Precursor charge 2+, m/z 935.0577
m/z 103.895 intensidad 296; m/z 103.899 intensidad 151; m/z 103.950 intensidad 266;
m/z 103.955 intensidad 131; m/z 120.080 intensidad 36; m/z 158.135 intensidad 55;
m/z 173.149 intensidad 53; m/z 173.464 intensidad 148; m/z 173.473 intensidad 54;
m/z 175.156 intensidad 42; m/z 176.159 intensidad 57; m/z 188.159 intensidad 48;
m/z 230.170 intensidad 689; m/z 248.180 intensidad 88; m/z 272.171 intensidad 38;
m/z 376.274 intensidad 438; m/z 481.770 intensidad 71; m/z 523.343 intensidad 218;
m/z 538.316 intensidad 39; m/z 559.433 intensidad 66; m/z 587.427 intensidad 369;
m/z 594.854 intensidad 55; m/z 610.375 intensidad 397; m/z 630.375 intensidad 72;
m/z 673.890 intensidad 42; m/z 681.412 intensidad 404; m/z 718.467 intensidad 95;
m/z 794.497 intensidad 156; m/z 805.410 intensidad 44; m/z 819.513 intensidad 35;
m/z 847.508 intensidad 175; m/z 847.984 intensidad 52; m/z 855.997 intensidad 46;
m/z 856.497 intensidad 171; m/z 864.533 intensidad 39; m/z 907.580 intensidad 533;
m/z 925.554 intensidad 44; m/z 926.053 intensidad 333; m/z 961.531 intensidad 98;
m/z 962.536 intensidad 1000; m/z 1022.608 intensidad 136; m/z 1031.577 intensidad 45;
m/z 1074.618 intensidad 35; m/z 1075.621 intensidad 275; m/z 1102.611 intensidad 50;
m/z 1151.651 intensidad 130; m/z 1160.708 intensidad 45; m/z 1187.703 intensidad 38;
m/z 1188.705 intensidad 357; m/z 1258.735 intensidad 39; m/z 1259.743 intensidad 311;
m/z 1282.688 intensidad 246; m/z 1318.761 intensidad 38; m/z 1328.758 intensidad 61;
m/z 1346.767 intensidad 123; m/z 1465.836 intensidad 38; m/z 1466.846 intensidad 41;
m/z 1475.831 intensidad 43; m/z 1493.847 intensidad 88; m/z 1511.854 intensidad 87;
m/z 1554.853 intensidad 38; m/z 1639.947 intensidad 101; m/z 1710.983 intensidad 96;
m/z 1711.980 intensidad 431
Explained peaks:
- 376.27: y(1)
- 523.34: y(2)
- 610.38: y(3)
- 681.41: y(4)
- 794.50: y(5)
- 907.58: y(6)
- 1022.61: y(7)
- 1151.65: y(8)
- 1282.69: y(9)
- 587.43: b(1)
- 718.47: b(2)
- 847.51: b(3)
- 962.54: b(4)
- 1075.62: b(5)
- 538.32: b(5)²⁺
- 1188.71: b(6)
- 594.85: b(6)²⁺
- 1259.74: b(7)
- 630.38: b(7)²⁺
- 1346.77: b(8)
- 673.89: b(8)²⁺
- 1493.85: b(9)
- 1328.76: b(8)-H2O
- 1475.83: b(9)-H2O
- 559.43: a(1)
- 819.51: a(3)
- 1160.71: a(6)
- 926.05: precursor-H2O²⁺
- 120.08: immonium F
- 230.17: cleaved tag
Call: [+229.1629]-K[+229.1629]MEDLIASFK[+229.1629]
Reliability: 0.99
Runners-up: none
Share of listed intensity explained: 69%
From protein: Chorismate synthase (CTHT_0015480, G0S202)
Protein positions: 209-218
Order not fixed by the main ion series: none

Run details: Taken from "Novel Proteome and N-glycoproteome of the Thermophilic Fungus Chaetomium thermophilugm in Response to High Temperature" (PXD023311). The sample derives from Thermochaetoides thermophila. The sample: strain: CGMCC 3.17990; material: mycelium; medium: CCM medium; time: 3 days growth; temperature: 30, 50 and 55 °C mixed in one TMT set; fraction: 1. Proteins were cut into peptides with trypsin. Instrument: Q Exactive Plus; fragmentation: HCD.